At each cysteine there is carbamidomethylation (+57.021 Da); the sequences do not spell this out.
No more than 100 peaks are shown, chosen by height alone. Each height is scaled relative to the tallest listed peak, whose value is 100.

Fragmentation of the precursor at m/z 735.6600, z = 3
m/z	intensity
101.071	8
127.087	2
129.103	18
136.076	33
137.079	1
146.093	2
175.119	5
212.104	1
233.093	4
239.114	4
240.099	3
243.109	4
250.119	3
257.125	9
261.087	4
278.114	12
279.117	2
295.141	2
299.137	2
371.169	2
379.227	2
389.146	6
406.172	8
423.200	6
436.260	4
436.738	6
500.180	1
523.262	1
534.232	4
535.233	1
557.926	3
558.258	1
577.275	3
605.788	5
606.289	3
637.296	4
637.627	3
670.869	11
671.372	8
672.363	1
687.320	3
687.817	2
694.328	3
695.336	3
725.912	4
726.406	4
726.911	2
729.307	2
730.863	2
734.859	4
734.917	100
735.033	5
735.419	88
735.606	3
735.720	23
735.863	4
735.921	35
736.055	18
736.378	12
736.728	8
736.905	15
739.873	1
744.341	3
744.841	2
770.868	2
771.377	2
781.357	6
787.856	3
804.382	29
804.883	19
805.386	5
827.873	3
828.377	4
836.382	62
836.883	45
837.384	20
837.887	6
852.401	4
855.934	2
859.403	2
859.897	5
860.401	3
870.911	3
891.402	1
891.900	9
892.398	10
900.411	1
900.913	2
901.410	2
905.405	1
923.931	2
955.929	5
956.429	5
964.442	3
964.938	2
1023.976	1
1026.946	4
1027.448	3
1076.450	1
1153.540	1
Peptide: YNQQPSNYGPM(ox)KSGNFGGSR
Estimated probability: 0.90
Next best: -
Calculated monoisotopic mass: 2203.9705 Da
Error: -5.6 ppm
Backbone bonds with an ion: 12 of 19
Measured neutral mass: 2203.958 Da
Stretches of unproven order: Y1-N2, P10-K12, G14-N15, F16-S19
Explained peaks: 101.071 imm. Q, 136.076 imm. Y, 137.079 imm. Y 13C, 175.119 y(1), 243.109 internal-NQ, 250.119 a(2), 257.125 internal-QQ, 261.087 b(2)-NH3, 278.114 b(2), 279.117 b(2) 13C, 299.137 internal-PSN, 371.169 internal-NQQ, 389.146 b(3)-NH3, 406.172 b(3), 523.262 y(5), 534.232 b(4), 535.233 b(4) 13C, 577.275 y(11)++, 605.788 y(12)++, 606.289 y(12)++ 13C, 687.320 y(13)++, 687.817 y(13)++ 13C, 694.328 y(7), 695.336 y(7) 13C, 744.341 y(14)++, 744.841 y(14)++ 13C, 781.357 y(8), 787.856 y(15)++, 804.382 y(16)-CH4SO++, 804.883 y(16)-CH4SO++ 13C, 805.386 y(16)-CH4SO++ 13C2, 827.873 y(16)-NH3++, 828.377 y(16)-NH3++ 13C, 836.382 y(16)++, 836.883 y(16)++ 13C, 837.384 y(16)++ 13C2, 837.887 y(16)++ 13C3, 891.402 y(17)-H2O++, 891.900 y(17)-NH3++, 892.398 y(17)-NH3++ 13C, 900.411 y(17)++, 900.913 y(17)++ 13C, 901.410 y(17)++ 13C2, 955.929 y(18)-NH3++, 956.429 y(18)-NH3++ 13C, 964.442 y(18)++, 964.938 y(18)++ 13C, 1153.540 y(11)

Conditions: Sample organism: Homo sapiens. Sample conditions: strain: K562; material: nuclear fraction; extract: total protein; method: nanoLC-MS/MS Q Exactive Plus, data-dependent. Spectra were acquired by HCD fragmentation.